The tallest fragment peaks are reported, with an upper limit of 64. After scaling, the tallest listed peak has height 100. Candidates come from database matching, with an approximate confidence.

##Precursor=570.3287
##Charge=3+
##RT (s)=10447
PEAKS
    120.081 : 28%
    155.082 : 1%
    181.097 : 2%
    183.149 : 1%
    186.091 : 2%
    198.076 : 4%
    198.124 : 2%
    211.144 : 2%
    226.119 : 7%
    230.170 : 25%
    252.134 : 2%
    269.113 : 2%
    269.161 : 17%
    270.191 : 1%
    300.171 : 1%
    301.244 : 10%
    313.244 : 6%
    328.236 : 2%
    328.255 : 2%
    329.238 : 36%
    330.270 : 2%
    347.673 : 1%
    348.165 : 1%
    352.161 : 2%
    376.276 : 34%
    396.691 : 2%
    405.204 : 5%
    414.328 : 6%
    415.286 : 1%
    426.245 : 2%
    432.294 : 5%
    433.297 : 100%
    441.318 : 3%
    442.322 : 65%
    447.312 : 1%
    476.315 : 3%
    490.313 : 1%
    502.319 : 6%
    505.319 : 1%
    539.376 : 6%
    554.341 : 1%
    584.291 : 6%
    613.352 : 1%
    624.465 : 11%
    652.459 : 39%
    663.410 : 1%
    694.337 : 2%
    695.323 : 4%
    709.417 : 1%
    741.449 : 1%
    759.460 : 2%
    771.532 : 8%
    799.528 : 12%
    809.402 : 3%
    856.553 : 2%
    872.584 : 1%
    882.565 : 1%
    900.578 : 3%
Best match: [+229.1629]-VIPLFTPQC[+47.9847]GK[+229.1629]
Conf.: 0.90
Not ruled out: none
PTMs: a TMT 6/10/11-plex tag on the N-terminus, trioxidation on C9 and a TMT 6/10/11-plex tag on K11 | Chemical formula: C72[13C]8H131N15[15N]2O21S | Calculated monoisotopic mass: 1707.9635 Da | Share of listed intensity explained: 84% | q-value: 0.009 | Order not fixed by the main ion series: P7-Q8
Ion assignments: y(1) = 376.276, y(2) = 433.297, y(3) = 584.291, y(5) = 809.402, y(5)^2 = 405.204, b(1) = 329.238, b(2) = 442.322, b(3) = 539.376, b(4) = 652.459, b(5) = 799.528, b(6) = 900.578, y(2)-H2O = 415.286, y(4)-H2O = 694.337, y(4)-NH3 = 695.323, y(4)-NH3^2 = 348.165, y(5)-NH3^2 = 396.691, b(6)-H2O = 882.565, a(1) = 301.244, a(2) = 414.328, a(4) = 624.465, a(5) = 771.532, a(6) = 872.584, IP-CO internal = 183.149, PQ-CO internal = 198.124, IP internal = 211.144, PQ internal = 226.119, Imm-F = 120.081, tag ion = 230.170

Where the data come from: organism=Homo sapiens. Sample conditions: material: lung tissue; clinical group: never-smoker lung adenocarcinoma without EGFR or ALK alteration; extract: tryptic peptides, high-pH reversed-phase fraction, global proteome; fraction: 2. The digesting enzyme was trypsin. For these measurements the instrument was Q Exactive and fragmentation was done by HCD.